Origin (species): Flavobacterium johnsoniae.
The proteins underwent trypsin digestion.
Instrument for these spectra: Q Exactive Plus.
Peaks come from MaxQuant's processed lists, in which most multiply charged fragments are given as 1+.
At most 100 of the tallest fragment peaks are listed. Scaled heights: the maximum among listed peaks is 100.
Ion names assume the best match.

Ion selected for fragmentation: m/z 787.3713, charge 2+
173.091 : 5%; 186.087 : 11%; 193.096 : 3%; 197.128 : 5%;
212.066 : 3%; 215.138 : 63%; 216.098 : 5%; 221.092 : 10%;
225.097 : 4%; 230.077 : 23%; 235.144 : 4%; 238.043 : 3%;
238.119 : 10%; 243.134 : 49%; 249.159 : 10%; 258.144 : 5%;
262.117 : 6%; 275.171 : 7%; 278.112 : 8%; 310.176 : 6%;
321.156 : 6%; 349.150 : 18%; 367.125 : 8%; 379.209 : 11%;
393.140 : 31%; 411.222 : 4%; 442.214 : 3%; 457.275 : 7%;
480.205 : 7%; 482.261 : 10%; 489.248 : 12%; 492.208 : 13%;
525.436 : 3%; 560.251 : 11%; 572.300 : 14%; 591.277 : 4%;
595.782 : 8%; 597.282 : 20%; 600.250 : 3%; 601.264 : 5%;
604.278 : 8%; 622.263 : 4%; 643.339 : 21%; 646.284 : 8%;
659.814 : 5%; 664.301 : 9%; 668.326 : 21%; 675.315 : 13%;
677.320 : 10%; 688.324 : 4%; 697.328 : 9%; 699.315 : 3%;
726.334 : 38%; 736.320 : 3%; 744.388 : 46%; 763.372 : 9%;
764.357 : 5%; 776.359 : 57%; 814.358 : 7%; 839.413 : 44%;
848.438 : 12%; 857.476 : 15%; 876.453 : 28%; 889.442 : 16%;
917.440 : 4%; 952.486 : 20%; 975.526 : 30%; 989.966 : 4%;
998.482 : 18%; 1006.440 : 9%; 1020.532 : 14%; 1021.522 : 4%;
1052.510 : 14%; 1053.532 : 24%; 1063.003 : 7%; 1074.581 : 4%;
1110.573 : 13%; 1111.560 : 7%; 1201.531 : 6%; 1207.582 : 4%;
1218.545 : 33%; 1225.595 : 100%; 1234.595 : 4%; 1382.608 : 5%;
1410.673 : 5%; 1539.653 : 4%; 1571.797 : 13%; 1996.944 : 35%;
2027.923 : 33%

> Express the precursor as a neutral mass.
Result 1572.728 Da; calc: (m/z − 1.00728) × 2.

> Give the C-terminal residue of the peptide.
K, lysine.

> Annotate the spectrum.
{"y2+ +YK": 310.176, "y3+ +T": 411.222, "y4+ +A": 482.261, "y5+ +D": 597.282, "y6+ +E": 726.334, "y7+ +L": 839.413, "y8+ +L": 952.486, "y9+ +T": 1053.532, "y10+ +G": 1110.573, "y11+ +N[Deamidated]": 1225.595, "y12++ +Q": 677.320, "y13+ +G": 1410.673, "b2+ +YG": 221.092, "b3+ +Q": 349.150, "y11-H2O+": 1207.582, "y12-H2O++": 668.326, "y13-NH3++": 697.328, "a2+": 193.096, "a3+": 321.156}

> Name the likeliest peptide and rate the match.
YGQN[Deamidated]GTLLEDATYK
How sure: very strong, 99%

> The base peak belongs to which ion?
The ion at m/z 1225.595 is y11+, corresponding to the last 11 residues (NGTLLEDATYK), charge 1+.

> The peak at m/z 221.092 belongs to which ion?
m/z 221.092 is identified as b2+, representing the first 2 residues (YG), charge 1+.